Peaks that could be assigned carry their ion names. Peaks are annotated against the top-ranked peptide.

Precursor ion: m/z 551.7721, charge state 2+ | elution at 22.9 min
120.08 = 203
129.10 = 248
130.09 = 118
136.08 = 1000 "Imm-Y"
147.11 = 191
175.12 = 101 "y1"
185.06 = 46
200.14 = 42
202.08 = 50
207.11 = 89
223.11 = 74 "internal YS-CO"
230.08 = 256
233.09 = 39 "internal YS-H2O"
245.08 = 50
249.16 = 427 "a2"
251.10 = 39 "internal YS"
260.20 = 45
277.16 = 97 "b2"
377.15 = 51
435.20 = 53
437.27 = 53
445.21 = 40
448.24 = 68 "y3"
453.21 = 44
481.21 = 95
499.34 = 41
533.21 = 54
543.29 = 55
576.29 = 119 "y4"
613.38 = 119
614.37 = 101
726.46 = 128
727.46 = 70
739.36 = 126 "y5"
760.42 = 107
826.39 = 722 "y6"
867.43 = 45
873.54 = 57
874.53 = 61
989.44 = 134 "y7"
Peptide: LYSYQLC[Carbamidomethyl]R
Assignment confidence: 99%
Close rivals: none in contention
Modified residues: carbamidomethylation on C7
Monoisotopic mass: 1101.5277 Da
Precursor mass error: +1.8 ppm
Cleavages seen: 6 of 7
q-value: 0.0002
Order not fixed by the main ion series: L6-C7

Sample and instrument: Sample conditions: organism: Plasmodium falciparum; strain: NF54; extract: streptavidin pull-down of biotinylated proteins; method: nanoLC-MS/MS Orbitrap Exploris 480 DDA positive mode. Enzyme used for proteolysis: trypsin. The spectra were recorded with HCD fragmentation.